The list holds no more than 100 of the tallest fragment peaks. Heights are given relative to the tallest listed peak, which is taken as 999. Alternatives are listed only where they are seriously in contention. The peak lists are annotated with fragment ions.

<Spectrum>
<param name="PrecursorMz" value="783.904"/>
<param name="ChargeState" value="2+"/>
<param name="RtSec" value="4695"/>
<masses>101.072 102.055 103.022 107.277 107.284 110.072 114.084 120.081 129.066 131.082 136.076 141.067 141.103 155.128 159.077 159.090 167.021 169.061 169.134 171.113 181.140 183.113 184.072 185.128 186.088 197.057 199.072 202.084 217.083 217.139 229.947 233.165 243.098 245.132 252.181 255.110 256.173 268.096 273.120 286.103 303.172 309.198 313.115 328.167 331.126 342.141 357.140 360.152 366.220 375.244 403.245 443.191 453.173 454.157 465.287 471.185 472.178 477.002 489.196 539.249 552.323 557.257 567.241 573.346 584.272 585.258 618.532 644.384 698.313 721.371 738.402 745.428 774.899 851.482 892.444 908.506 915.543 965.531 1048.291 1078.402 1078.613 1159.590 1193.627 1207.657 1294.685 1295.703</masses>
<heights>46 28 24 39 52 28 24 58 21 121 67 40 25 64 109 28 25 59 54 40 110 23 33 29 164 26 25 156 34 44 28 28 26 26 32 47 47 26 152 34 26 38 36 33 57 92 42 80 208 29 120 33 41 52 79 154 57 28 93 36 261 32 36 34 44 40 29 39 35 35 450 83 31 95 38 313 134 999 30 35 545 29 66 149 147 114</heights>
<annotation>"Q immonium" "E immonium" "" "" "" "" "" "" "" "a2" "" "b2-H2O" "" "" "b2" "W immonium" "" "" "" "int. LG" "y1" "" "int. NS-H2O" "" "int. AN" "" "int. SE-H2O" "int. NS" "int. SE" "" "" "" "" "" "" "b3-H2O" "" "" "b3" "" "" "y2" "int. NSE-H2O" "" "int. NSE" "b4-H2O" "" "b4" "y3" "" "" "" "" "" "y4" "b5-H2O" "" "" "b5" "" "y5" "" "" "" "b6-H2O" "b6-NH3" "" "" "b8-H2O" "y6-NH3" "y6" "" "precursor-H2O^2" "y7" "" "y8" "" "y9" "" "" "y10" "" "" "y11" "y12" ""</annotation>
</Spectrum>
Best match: SANSELGGIWSVGQR(+6.02) - very strong, 99%
Mods: a heavy SILAC label on R15
Chemical formula: C60[13C]6H105N21O23
Share of listed intensity explained: 71%

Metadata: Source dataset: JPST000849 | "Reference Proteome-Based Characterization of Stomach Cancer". Sample origin: Homo sapiens. Conditions of this sample: strain: SNU-16; material: cells; health: stomach cancer; fraction: fraction 6. Protease used: trypsin. How were the spectra acquired? On Q Exactive, using HCD.